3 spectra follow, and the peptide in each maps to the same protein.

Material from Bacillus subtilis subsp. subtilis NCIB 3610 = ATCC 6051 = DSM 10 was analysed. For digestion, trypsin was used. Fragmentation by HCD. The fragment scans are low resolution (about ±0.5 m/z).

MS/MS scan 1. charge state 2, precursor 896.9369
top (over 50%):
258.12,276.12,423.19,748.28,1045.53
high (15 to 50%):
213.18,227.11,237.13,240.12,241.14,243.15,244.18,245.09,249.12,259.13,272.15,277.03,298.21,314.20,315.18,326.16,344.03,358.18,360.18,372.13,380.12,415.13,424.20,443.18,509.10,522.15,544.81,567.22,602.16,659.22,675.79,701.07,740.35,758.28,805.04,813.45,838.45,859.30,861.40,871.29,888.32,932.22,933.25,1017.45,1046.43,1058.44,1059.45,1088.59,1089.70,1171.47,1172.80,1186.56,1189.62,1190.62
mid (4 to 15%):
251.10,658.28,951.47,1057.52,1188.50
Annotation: 244.18 -> y2 +PK, 358.18 -> y3 +N, 415.13 -> y4 +G, 659.22 -> y6 +ED, 758.28 -> y7 +V, 871.29 -> y8 +I, 1059.45 -> y10 +GM, 213.18 -> b2 +VL, 360.18 -> b3 +F, 227.11 -> y2-NH3, 740.35 -> y7-H2O, 1017.45 -> b9-H2O
Sequence: VLFMDQGMIVEDGNPK
Estimated confidence: 99%
Runners-up: none in contention

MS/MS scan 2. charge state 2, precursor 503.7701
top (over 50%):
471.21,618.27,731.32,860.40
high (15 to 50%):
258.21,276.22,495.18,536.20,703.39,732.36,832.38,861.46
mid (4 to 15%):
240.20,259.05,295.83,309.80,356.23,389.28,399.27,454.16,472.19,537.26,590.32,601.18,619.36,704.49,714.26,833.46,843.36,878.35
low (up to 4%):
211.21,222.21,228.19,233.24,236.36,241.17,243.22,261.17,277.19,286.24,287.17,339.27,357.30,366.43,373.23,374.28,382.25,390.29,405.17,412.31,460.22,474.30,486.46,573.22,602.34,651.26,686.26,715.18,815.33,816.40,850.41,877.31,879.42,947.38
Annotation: 276.22 -> y2 +EK, 389.28 -> y3 +L, 536.20 -> y4 +F, 850.41 -> y7 +AQD, 228.19 -> b2 +RA, 356.23 -> b3 +Q, 471.21 -> b4 +D, 618.27 -> b5 +F, 731.32 -> b6 +L, 860.40 -> b7 +E, 211.21 -> b2-NH3, 454.16 -> b4-NH3, 601.18 -> b5-NH3, 714.26 -> b6-NH3, 843.36 -> b7-NH3, 590.32 -> a5, 703.39 -> a6, 832.38 -> y7-H2O or a7, 357.30 -> b3 M+1, 472.19 -> b4 M+1, 537.26 -> y4 M+1, 602.34 -> b5-NH3 M+1, 619.36 -> b5 M+1, 715.18 -> b6-NH3 M+1, 732.36 -> b6 M+1, 861.46 -> b7 M+1
Sequence: RAQDFLEK
Estimated confidence: 99%
Runners-up: none in contention

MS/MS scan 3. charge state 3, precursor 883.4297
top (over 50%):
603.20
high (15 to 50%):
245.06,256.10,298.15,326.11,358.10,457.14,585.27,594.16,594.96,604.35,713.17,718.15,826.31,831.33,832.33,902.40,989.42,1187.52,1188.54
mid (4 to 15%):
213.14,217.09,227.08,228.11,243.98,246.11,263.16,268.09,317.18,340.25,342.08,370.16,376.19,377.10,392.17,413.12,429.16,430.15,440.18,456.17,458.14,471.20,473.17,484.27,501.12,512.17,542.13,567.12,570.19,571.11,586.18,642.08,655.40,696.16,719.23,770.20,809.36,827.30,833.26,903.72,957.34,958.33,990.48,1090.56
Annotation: 246.11 -> y2 +VK, 377.10 -> y3 +M, 603.20 -> y5 +PE, 718.15 -> y6 +D, 831.33 -> y7 +L, 902.40 -> y8 +A, 989.42 -> y9 +S, 1090.56 -> y10 +T, 1187.52 -> y11 +P, 256.10 -> b3 +ALA, 501.12 -> b5 +MN, 713.17 -> b7 +PD, 826.31 -> b8 +I, 957.34 -> b9 +M, 585.27 -> y5-H2O, 473.17 -> a5, 570.19 -> a6, 604.35 -> y5 M+1, 719.23 -> y6 M+1, 827.30 -> b8 M+1, 958.33 -> b9 M+1, 990.48 -> y9 M+1, 1188.54 -> y11 M+1
Sequence: ALAMNPDIMLFDEPTSALDPEMVK
Estimated confidence: 99%
Runners-up: none in contention

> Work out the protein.
Arginine transport ATP-binding protein ArtM (artM, P54537).

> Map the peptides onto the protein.
ALAMNPDIMLFDEPTSALDPEMVK (150-173), VLFMDQGMIVEDGNPK (206-221), RAQDFLEK (231-238).

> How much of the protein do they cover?
Coverage = 48/240 residues = 20%.